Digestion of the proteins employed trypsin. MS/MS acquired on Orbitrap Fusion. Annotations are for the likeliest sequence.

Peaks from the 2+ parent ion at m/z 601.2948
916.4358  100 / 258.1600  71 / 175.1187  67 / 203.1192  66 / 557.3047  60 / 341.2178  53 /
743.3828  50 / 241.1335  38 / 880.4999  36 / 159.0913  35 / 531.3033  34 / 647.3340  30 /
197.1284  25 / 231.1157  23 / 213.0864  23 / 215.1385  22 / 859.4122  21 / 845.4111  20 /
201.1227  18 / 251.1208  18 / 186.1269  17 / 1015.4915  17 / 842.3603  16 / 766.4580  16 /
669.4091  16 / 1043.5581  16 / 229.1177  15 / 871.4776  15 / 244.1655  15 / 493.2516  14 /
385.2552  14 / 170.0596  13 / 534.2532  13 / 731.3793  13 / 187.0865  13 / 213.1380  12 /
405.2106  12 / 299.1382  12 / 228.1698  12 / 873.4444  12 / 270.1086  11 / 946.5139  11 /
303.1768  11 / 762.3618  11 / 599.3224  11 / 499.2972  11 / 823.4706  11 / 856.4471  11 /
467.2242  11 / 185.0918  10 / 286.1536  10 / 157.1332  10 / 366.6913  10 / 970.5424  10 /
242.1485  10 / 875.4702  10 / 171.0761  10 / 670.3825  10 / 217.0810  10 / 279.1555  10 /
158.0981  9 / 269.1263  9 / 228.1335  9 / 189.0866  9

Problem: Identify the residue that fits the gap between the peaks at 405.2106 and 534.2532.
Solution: They sit 129.0426 apart, and that matches glutamate (E) (residue mass 129.0426).

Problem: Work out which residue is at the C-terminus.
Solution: Residue: arginine (R).

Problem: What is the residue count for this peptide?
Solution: 10 residues long.

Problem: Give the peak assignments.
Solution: [(175.1187, "y1"), (405.2106, "y3"), (534.2532, "y4"), (647.3340, "y5"), (762.3618, "y6"), (859.4122, "y7"), (916.4358, "y8"), (1015.4915, "y9"), (286.1536, "b2"), (258.1600, "a2"), (270.1086, "internal-GPD"), (159.0913, "W immonium")]

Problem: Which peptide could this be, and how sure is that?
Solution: WVGPDLETER, very strong
Apparently also in the isolation window: IDLHSGHYGGPGLNPLR [z=3] - b2 229.1177, y3 385.2552, y4 499.2972, y7 766.4580, y9 880.4999, y10 1043.5581